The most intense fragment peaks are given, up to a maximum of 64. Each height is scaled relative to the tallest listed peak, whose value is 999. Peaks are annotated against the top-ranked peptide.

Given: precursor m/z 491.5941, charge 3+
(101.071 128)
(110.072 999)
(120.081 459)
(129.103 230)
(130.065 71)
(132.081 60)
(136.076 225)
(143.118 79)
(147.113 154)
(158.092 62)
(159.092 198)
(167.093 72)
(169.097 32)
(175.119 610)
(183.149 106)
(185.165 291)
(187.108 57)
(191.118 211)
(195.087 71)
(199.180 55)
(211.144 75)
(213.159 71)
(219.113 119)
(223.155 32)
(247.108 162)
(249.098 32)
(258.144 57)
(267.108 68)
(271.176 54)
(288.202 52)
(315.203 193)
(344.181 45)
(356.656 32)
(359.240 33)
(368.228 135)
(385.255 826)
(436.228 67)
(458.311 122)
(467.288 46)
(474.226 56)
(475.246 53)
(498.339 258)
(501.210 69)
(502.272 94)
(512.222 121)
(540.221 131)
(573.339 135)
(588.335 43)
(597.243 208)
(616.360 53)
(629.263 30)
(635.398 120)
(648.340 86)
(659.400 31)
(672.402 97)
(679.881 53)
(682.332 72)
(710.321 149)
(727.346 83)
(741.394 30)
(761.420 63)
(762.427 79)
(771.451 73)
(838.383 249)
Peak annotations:
- y1 +R, 175.119
- y2 +L, 288.202
- y3 +P, 385.255
- y4 +L, 498.339
- y5 +H, 635.398
- y8²⁺ +GLQ, 467.288
- b5, 540.221
- b6 +G, 597.243
- b7 +L, 710.321
- b8 +Q, 838.383
- y1-NH3, 158.092
- y2-NH3, 271.176
- y3-NH3, 368.228
- a2, 247.108
- a5, 512.222
- a7, 682.332
- internal GH-CO, 167.093
- internal LP-CO, 183.149
- internal GH, 195.087
- internal LP, 211.144
- internal HGLQ, 436.228
- imm Q, 101.071
- imm H, 110.072
- imm Y, 136.076
Candidate: (pyro)-QYAGHGLQHLPLR
P(correct): 99%
Modifications: cyclisation to pyroglutamate on the N-terminus; Formula: C67H101N21O17; Theoretical neutral mass: 1471.7684 Da; Precursor error: -5.4 ppm; Share of listed intensity explained: 57%; Bond coverage: 8 of 12; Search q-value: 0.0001; Source protein: Bifunctional purine biosynthesis protein (ad-5, Q7SDI1); Protein positions: 194-206; Observed mass: 1471.760 Da

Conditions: Sampled organism(s): Neurospora crassa. The peptides result from digestion with trypsin. Mass spectrometer: Q Exactive.